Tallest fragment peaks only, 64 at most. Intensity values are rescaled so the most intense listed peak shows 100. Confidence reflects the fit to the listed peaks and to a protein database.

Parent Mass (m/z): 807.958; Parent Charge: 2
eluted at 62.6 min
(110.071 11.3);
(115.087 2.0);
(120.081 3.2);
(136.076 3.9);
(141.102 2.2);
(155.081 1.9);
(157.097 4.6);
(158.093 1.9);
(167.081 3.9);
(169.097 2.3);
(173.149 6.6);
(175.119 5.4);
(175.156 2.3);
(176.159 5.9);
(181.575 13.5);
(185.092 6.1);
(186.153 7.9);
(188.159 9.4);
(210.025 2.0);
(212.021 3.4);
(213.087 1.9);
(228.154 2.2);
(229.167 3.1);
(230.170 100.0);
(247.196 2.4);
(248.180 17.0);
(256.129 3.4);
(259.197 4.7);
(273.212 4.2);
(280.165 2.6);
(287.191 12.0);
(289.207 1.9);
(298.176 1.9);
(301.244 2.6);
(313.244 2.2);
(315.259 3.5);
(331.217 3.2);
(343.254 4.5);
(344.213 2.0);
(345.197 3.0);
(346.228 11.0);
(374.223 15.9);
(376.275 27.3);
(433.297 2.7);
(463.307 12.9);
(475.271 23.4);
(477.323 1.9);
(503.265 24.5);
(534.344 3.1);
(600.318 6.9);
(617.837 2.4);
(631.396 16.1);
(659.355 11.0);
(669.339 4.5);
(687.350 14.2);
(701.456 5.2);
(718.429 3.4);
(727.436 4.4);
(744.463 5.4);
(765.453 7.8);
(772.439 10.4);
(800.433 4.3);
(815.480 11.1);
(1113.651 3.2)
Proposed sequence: [+229.1629]-GSEPSLPSPASK[+229.1629]
Confidence: 0.99
Mods: a TMT 6/10/11-plex tag on the N-terminus and a TMT 6/10/11-plex tag on K12
Chemical formula: C65[13C]8H121N15[15N]2O23
Calculated monoisotopic mass: 1613.9030 Da
Bond coverage: 11 of 11
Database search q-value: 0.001
Protein match: [F-actin]-monooxygenase MICAL3 (Mical3, Q8CJ19)
Protein's organism: Mus musculus
Precursor neutral mass: 1613.901 Da
Residues whose order the peaks leave open: none
Matched peaks:
mz,ion
230.170,whole tag
256.129,int(SPA)
259.197,a1
280.165,int(PSL-H2O)
287.191,b1
298.176,int(PSL)
346.228,a2
374.223,b2
376.275,y1
463.307,y2
475.271,a3
503.265,b3
534.344,y3
600.318,b4
631.396,y4
659.355,a5
669.339,b5-H2O
687.350,b5
718.429,y5
772.439,a6
800.433,b6
815.480,y6

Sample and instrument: The biological source of the sample is Mus musculus. The study asks how loss of the kinases NDR1 and NDR2 in neurons affects brain proteostasis, endocytosis and autophagy. Hippocampi from five neuron-specific Ndr1/2 double knockout mice and five control littermates at postnatal day 20 were TMT 10-plex labelled and analysed for total proteome and phosphoproteome. Only two runs are deposited: one high-pH fraction of the total proteome acquired with two fragmentation methods. The sample: strain: C57BL/6J background; material: hippocampus; time: postnatal day 20; extract: total proteome (phospho-enrichment flow-through), high-pH reversed-phase fraction; tmt mix: 5 control and 5 Ndr1/2 double knockout hippocampi; fraction: high-pH fraction 4. The protease here was trypsin. For these measurements the instrument was Orbitrap Eclipse and fragmentation was done by HCD.